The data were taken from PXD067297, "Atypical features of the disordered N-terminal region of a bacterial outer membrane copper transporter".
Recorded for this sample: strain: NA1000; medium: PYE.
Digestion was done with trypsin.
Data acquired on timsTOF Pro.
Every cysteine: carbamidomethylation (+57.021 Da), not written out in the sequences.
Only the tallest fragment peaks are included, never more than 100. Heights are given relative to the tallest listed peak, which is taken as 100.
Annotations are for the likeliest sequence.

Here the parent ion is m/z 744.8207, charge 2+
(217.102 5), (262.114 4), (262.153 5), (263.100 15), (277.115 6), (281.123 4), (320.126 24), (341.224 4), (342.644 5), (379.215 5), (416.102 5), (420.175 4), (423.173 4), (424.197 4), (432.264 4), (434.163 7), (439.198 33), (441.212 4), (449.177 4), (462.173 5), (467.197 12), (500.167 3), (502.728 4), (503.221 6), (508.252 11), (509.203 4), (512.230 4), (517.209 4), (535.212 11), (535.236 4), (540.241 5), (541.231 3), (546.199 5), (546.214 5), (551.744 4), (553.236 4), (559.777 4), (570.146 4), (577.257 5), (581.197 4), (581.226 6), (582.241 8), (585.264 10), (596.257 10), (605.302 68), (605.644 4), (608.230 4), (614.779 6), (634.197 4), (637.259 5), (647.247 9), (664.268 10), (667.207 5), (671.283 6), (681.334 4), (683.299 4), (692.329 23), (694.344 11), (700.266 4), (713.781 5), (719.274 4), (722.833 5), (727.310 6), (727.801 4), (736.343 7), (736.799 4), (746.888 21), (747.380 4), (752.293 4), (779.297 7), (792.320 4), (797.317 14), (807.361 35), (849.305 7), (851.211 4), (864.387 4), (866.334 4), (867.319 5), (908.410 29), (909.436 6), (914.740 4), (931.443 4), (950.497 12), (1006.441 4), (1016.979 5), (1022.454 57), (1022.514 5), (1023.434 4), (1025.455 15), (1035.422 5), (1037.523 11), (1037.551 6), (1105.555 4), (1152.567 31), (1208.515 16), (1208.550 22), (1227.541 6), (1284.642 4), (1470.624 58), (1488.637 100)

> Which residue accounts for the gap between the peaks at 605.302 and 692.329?
Difference 87.027, in line with serine (S) (residue mass 87.032).

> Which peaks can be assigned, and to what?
{"263.100": "b2", "320.126": "b3", "379.215": "y3", "434.163": "internal-DGFN", "439.198": "a4", "449.177": "b4-H2O", "467.197": "b4", "502.728": "y9-H2O 2+", "503.221": "y9-NH3 2+", "508.252": "y4", "553.236": "a5", "581.226": "b5", "585.264": "y10 2+", "605.302": "y5", "664.268": "b6-H2O", "671.283": "y12 2+", "692.329": "y6", "779.297": "b7-H2O", "797.317": "b7", "807.361": "y7", "866.334": "b8-H2O", "867.319": "b8-NH3", "908.410": "y8", "1022.454": "y9", "1208.550": "y11-H2O", "1488.637": "precursor"}

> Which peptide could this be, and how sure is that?
FDGFNTDSPEFGR - 0.99